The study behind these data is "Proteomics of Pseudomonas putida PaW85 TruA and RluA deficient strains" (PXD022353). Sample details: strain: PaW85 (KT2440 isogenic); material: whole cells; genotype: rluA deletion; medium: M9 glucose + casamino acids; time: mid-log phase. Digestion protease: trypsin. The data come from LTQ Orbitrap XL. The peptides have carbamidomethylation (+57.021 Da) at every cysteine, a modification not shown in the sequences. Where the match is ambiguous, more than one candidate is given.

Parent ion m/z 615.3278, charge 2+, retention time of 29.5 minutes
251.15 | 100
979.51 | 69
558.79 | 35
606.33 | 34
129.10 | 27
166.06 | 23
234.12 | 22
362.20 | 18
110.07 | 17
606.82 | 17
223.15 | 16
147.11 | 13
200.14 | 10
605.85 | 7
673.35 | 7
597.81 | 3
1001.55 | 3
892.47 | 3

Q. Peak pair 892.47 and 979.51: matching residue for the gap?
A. That is a gap of 87.04, so it matches serine (S) (residue mass 87.03).

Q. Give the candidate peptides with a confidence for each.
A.
- LHSTQSTISQK: 0.99

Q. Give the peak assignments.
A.
ion	m/z
immonium H	110.07
y1-H2O	129.10
y1	147.11
a2	223.15
b2	251.15
y3	362.20
y10++	558.79
y8	892.47
y9	979.51

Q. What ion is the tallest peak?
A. The peak at m/z 251.15 belongs to b2, i.e. the first 2 residues (LH), charge 1+.

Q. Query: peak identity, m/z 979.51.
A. The signal at m/z 979.51 is annotated y9: the last 9 residues (STQSTISQK), charge 1+.

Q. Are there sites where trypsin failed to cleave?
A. No site was missed.